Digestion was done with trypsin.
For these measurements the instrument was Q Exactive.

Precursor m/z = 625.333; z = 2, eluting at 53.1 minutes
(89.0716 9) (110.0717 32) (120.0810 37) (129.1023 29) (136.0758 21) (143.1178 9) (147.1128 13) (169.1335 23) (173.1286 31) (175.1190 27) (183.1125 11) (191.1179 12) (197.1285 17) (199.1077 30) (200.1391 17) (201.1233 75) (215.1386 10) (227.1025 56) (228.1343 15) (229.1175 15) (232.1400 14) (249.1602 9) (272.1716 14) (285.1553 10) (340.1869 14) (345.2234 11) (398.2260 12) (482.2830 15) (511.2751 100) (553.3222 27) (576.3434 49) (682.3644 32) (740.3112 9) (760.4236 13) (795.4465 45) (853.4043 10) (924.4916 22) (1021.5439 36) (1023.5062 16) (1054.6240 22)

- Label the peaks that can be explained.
  immonium H (110.0717), y1+ (175.1190), internal-PE-CO (199.1077), a2+ (201.1233), internal-PE (227.1025), b2+ (229.1175), y2+ (232.1400), internal-LPE (340.1869), y3+ (345.2234), y7++ (398.2260), y4+ (482.2830), y9++ (511.2751), y5+ (553.3222), y6+ (682.3644), y7+ (795.4465), y8+ (924.4916), y9+ (1021.5439)

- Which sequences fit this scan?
  DLPELEAHLGR
Match confidence: confident

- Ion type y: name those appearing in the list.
  y1, y2, y3, y4, y5, y6, y7, y8 and y9.

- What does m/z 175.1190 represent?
  m/z 175.1190 is assigned as y1+, that is, the last residue (R), charge 1+.